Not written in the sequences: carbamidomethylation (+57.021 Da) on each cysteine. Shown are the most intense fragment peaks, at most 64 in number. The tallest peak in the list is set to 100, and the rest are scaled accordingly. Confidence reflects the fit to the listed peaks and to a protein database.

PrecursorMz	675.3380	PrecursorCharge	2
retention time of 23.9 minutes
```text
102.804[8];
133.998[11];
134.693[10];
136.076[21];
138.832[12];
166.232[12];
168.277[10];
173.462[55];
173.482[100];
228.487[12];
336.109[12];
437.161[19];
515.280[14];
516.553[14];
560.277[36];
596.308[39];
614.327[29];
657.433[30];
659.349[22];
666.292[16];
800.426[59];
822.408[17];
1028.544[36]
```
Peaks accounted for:
* 614.327 = y6
* 800.426 = y8
* 1028.544 = y10
* 596.308 = y11(2+)
* 437.161 = b4
* 136.076 = Imm-Y
Assignment: SAYDLSVHSAATK 90%
PTMs: none | Elemental formula: C58H92N16O21 | Mass error: -0.6 ppm | Explained intensity: 34% | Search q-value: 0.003 | Protein: glycine--tRNA ligase (grs1, B6K0F9)

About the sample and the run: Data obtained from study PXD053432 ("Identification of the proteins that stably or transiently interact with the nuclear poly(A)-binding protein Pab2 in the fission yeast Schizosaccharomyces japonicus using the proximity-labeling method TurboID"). Sampled organism(s): Schizosaccharomyces japonicus. Sample details: material: vegetative cells; genotype: parental strain (untagged); treatment: no bait (parental control); extract: streptavidin enrichment of biotinylated proteins. The enzyme used for digestion was trypsin. Note that the data were acquired on Orbitrap Fusion with HCD fragmentation.